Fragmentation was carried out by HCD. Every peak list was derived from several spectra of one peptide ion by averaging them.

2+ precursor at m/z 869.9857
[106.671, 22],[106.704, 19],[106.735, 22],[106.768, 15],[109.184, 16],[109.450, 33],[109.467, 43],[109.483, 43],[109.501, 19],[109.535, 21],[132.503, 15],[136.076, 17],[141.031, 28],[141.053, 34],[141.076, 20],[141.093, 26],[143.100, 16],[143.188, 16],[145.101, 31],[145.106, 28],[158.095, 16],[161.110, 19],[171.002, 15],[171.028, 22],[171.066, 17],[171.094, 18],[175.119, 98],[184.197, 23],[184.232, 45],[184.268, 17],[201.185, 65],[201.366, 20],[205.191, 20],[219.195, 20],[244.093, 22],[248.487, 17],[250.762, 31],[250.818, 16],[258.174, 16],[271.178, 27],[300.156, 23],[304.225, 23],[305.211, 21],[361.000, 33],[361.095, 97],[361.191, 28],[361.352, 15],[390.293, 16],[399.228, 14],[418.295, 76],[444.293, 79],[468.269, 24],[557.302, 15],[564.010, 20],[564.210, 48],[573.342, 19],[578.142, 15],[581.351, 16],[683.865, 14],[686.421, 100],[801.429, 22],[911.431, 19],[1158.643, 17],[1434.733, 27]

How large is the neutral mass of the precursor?
1737.957 Da, i.e. (m/z − 1.00728) × 2.

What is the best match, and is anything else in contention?
[iTRAQ8plex]-LYGTAQDIEGVIR
Conf.: very high, 99%
Other contenders: nothing close

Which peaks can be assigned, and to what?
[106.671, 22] [?],[106.704, 19] [?],[106.735, 22] [?],[106.768, 15] [?],[109.184, 16] [?],[109.450, 33] [?],[109.467, 43] [?],[109.483, 43] [?],[109.501, 19] [?],[109.535, 21] [?],[132.503, 15] [?],[136.076, 17] [Imm-Y],[141.031, 28] [?],[141.053, 34] [?],[141.076, 20] [?],[141.093, 26] [?],[143.100, 16] [?],[143.188, 16] [?],[145.101, 31] [?],[145.106, 28] [?],[158.095, 16] [y1-NH3],[161.110, 19] [?],[171.002, 15] [?],[171.028, 22] [?],[171.066, 17] [?],[171.094, 18] [?],[175.119, 98] [y1],[184.197, 23] [?],[184.232, 45] [?],[184.268, 17] [?],[201.185, 65] [?],[201.366, 20] [?],[205.191, 20] [?],[219.195, 20] [?],[244.093, 22] [?],[248.487, 17] [?],[250.762, 31] [?],[250.818, 16] [?],[258.174, 16] [?],[271.178, 27] [y2-NH3],[300.156, 23] [int(IEG)],[304.225, 23] [?],[305.211, 21] [whole tag],[361.000, 33] [?],[361.095, 97] [?],[361.191, 28] [?],[361.352, 15] [?],[390.293, 16] [a1],[399.228, 14] [int(IEGV)],[418.295, 76] [b1],[444.293, 79] [y4],[468.269, 24] [?],[557.302, 15] [?],[564.010, 20] [?],[564.210, 48] [?],[573.342, 19] [y5],[578.142, 15] [?],[581.351, 16] [b2],[683.865, 14] [?],[686.421, 100] [y6],[801.429, 22] [y7],[911.431, 19] [?],[1158.643, 17] [y11],[1434.733, 27] [b11-NH3]